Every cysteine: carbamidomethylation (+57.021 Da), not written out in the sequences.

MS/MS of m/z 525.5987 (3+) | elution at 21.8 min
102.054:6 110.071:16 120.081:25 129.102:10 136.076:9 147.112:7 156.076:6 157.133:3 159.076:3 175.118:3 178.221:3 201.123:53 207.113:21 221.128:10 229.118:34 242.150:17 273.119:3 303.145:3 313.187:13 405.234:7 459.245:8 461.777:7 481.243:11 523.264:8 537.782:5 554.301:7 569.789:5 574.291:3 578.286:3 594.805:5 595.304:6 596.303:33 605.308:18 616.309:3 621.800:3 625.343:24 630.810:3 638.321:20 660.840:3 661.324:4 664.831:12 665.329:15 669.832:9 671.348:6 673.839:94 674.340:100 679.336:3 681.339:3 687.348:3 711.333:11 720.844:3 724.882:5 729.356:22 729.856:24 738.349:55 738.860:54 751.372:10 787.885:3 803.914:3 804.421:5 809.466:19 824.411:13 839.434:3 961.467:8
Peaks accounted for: 156.08 y1, 303.15 y2, 459.25 y3, 596.30 y4, 711.33 y5, 824.41 y6, 961.47 y7, 481.24 y7++, 537.78 y8++, 594.81 y9++, 638.32 y10++, 673.84 y11++, 229.12 b2, 751.37 b7, 578.29 y4-H2O, 664.83 y11-H2O++, 665.33 y11-NH3++, 729.36 y12-H2O++, 201.12 a2, 787.89 precursor++, 159.08 int. AS, 273.12 int. ASN, 102.05 imm(E), 110.07 imm(H), 120.08 imm(F), 595.30 y9++ M+1, 674.34 y11++ M+1, 729.86 y12-H2O++ M+1
Proposed peptide: VEASNLHLDHRFH, 0.99
Modified residues: none
Precursor error: -0.4 ppm
Explained intensity: 61%
Bond coverage: 11 of 12
Measured neutral mass: 1573.774 Da
Cleavage: one end was not made by the enzyme
Order not fixed by the main ion series: V1-E2

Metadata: Recorded for this sample: run type: standard; material: synthetic tryptic peptide pool. MS2 spectra: HCD, acquired on Orbitrap Fusion ETD. Sample: chemically synthesised peptides.